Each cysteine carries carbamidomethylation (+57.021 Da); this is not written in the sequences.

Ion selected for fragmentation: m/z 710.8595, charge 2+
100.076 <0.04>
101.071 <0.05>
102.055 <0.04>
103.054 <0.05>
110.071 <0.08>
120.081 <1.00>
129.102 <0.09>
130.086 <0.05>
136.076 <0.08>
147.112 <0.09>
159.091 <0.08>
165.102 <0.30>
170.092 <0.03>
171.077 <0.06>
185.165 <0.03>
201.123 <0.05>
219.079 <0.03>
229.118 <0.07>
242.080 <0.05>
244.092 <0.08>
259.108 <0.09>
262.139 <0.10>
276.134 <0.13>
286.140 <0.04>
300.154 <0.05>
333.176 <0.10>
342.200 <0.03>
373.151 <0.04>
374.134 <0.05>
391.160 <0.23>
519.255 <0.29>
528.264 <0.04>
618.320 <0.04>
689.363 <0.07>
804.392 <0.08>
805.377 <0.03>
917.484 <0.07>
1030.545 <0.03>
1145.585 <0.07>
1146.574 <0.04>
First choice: FQDLLDAVWADK (confidence 0.99)
Mods: none | Molecular formula: C66H97N15O20 | Monoisotopic mass: 1419.7034 Da | Explained intensity: 78% | Backbone bonds with an ion: 10 of 11 | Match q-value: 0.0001 | Taxon: Rattus norvegicus | Precursor neutral mass: 1419.704 Da | Order not shown by the fragments: F1-Q2
Fragment annotation:
101.07 imm Q
120.08 imm F
129.10 y1-H2O
130.09 y1-NH3
147.11 y1
159.09 imm W
201.12 int DL-CO
229.12 int DL
244.09 int QD
259.11 b2-NH3
262.14 y2
276.13 b2
286.14 int DAV
300.15 int LDA
333.18 y3
342.20 int DLL
373.15 b3-H2O
374.13 b3-NH3
391.16 b3
519.26 y4
618.32 y5
689.36 y6
804.39 y7
917.48 y8
1030.55 y9
1145.59 y10

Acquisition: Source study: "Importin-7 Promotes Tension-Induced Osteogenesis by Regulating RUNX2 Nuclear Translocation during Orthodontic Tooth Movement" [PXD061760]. The sample analysed here came from Rattus norvegicus. Conditions of this sample: material: bone marrow mesenchymal stem cells (lysate); pull-down: anti-IPO7 antibody; extract: immunoprecipitate. Proteins were digested with trypsin. Source instrument: Q Exactive. Fragments with a clear isotope pattern were recalculated as singly charged ions.